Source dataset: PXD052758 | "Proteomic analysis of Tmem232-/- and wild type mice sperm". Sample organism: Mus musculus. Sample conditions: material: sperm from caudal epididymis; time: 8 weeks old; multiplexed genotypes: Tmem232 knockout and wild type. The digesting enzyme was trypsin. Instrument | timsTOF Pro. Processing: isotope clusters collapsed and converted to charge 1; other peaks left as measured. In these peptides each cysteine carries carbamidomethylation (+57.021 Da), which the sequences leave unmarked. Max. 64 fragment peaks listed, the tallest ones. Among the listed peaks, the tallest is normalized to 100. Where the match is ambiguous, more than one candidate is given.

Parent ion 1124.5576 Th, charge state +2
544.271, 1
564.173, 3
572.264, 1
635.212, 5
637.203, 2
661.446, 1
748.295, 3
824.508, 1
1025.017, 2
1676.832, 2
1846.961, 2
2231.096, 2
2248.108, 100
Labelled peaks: 661.446 y(5), 824.508 y(6), 1676.832 y(13), 1846.961 y(15), 1025.017 y(17)(2+), 572.264 b(6), 2248.108 parent
Top candidate: AQSDGIWGEHEVDYILFLR (fairly confident)
Mods: none
Calculated mass: 2247.0960 Da
Mass error: +2.1 ppm
Intensity explained: 88%
Bond coverage: 5 of 18
Organism: Mus musculus
Precursor neutral mass: 2247.101 Da
Order not shown by the fragments: A1-Q2, S3-D4, G5-I6, W7-D13, I15-R19